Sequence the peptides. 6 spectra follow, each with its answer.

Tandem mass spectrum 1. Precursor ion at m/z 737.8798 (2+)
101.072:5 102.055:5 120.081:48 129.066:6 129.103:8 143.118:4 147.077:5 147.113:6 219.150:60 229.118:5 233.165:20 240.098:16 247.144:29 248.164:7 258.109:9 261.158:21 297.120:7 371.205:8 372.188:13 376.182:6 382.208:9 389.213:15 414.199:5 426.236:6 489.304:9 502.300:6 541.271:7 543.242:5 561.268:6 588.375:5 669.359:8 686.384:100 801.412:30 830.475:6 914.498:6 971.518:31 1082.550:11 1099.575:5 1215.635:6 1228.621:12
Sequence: FVEQGIDPSIQNK (0.99)
Elemental formula: C65H103N17O22; Error: -0.9 ppm; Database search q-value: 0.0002
Fragment matches:
101.072 imm Q
102.055 imm E
120.081 imm F
129.103 y_1-H2O
147.113 y_1
219.150 a_2
229.118 internal VE
240.098 internal EQ-H2O
247.144 b_2
258.109 internal EQ
261.158 y_2
371.205 y_3-H2O
372.188 y_3-NH3
389.213 y_3
414.199 internal VEQG
426.236 internal PSIQ
502.300 y_4
561.268 b_5
669.359 y_6-NH3
686.384 y_6
801.412 y_7
914.498 y_8
971.518 y_9
1082.550 y_10-NH3
1099.575 y_10
1228.621 y_11

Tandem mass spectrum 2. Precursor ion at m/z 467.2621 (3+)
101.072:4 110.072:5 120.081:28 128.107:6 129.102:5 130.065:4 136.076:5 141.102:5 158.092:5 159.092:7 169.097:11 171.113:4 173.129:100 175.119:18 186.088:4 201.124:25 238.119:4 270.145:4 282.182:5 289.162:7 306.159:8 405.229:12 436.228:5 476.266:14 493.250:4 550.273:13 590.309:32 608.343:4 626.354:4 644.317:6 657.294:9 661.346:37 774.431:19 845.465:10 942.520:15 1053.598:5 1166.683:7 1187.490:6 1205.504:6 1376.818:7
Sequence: SILGSPALANAVMR (0.99)
Elemental formula: C60H106N18O18S; Error: -0.6 ppm; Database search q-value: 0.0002
Fragment matches:
141.102 internal PA-CO
158.092 y_1-NH3
169.097 internal PA
171.113 internal LG
173.129 a_2
175.119 y_1
186.088 internal AN
201.124 b_2
282.182 internal PAL
306.159 y_2
405.229 y_3
476.266 y_4
590.309 y_5
608.343 b_7-H2O
626.354 b_7
644.317 y_6-NH3
661.346 y_6
774.431 y_7
845.465 y_8
942.520 y_9

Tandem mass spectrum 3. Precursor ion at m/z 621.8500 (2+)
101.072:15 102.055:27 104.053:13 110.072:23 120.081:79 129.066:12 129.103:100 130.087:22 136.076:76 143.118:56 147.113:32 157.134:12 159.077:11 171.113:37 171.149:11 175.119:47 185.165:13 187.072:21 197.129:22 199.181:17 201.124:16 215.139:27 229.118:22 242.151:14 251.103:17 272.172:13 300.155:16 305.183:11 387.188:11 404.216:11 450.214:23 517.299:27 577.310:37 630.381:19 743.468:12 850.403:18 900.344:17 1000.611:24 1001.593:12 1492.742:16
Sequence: GLEEALLIQEK (0.99)
Elemental formula: C55H95N13O19; Error: -1.0 ppm; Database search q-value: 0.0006
Fragment matches:
101.072 imm Q
102.055 imm E
129.103 y_1-H2O
130.087 y_1-NH3
143.118 a_2
147.113 y_1
171.113 b_2
300.155 b_3
387.188 y_3-NH3
404.216 y_3
517.299 y_4
630.381 y_5
743.468 y_6

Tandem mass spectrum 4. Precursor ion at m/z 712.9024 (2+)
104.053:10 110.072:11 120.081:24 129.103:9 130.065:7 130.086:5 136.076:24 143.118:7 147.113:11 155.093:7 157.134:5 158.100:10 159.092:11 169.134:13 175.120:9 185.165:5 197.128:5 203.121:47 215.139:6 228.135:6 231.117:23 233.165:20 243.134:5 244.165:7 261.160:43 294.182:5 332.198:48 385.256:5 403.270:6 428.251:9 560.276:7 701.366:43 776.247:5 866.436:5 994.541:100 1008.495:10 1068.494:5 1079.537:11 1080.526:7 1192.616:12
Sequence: FLAVPPVPPTVC(+57.02)K (0.90)
Elemental formula: C68H109N15O16S; Error: +0.4 ppm; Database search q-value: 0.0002
Fragment matches:
120.081 imm F
129.103 y_1-H2O
130.086 y_1-NH3
147.113 y_1
169.134 internal VP-CO
197.128 internal VP
233.165 a_2
261.160 b_2
294.182 internal VPP
332.198 b_3
701.366 y_6
994.541 y_9

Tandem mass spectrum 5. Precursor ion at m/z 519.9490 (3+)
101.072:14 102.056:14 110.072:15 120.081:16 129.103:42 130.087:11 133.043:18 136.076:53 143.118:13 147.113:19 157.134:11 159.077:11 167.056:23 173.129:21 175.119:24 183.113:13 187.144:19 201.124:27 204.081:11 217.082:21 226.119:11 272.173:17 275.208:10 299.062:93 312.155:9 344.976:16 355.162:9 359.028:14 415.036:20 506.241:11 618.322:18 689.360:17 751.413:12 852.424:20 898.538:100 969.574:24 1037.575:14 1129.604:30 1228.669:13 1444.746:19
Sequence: LSEVC(+57.02)APQEAVVKK (0.99)
Elemental formula: C67H116N18O22S; Error: +1.2 ppm; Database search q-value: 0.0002
Fragment matches:
101.072 imm Q
102.056 imm E
129.103 y_1-H2O
130.087 y_1-NH3
133.043 imm C(cam)
147.113 y_1
173.129 a_2
183.113 b_2-H2O
201.124 b_2
275.208 y_2
312.155 b_3-H2O
355.162 internal PQE
898.538 y_8
969.574 y_9
1129.604 y_10
1228.669 y_11
1444.746 y_13

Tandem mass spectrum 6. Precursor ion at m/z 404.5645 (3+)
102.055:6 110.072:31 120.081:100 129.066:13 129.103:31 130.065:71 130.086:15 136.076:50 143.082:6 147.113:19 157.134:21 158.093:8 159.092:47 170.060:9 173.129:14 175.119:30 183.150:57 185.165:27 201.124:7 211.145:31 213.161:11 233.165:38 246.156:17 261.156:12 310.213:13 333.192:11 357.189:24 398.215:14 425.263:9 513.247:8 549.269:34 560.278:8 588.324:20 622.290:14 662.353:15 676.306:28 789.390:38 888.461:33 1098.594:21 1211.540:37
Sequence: LPIVLYDHNK (0.99)
Elemental formula: C57H90N14O15; Error: +0.5 ppm; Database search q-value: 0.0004
Fragment matches:
110.072 imm H
129.103 y_1-H2O
130.086 y_1-NH3
136.076 imm Y
147.113 y_1
183.150 a_2
211.145 b_2
261.156 y_2
310.213 internal PIV
398.215 y_3
513.247 y_4
676.306 y_5
789.390 y_6
888.461 y_7
1098.594 y_9

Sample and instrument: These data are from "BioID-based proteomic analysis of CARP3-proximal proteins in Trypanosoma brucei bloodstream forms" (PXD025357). The sample is from Trypanosoma brucei. Proteins were digested with trypsin. The mass spectrometer was Q Exactive. Where isotope peaks gave a fragment's charge, it was converted to its singly charged m/z.